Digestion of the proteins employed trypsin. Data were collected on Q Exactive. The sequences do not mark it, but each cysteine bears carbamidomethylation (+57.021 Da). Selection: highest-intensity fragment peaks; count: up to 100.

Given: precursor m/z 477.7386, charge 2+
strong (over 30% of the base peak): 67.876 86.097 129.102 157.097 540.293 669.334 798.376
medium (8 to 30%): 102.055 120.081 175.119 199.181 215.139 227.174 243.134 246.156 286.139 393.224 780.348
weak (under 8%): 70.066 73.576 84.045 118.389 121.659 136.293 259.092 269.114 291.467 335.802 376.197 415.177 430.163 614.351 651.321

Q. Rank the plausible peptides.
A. (+43.01)-LEEFFAR
Confidence: probable
Other contenders: none

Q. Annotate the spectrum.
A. 175.12: y(1), 246.16: y(2), 393.22: y(3), 540.29: y(4), 669.33: y(5), 798.38: y(6), 157.10: b(1), 286.14: b(2), 415.18: b(3), 780.35: b(6), 376.20: y(3)-NH3, 651.32: y(5)-H2O, 129.10: a(1), 259.09: int(EE), 84.05: E-H2O immonium, 86.10: L/I immonium, 102.06: E immonium, 120.08: F immonium

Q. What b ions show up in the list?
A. b1, b2, b3 and b6.

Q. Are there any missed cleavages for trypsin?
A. No missed sites.

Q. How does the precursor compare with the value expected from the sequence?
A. By calculation the m/z is 477.7376, which means an error of +2.1 ppm.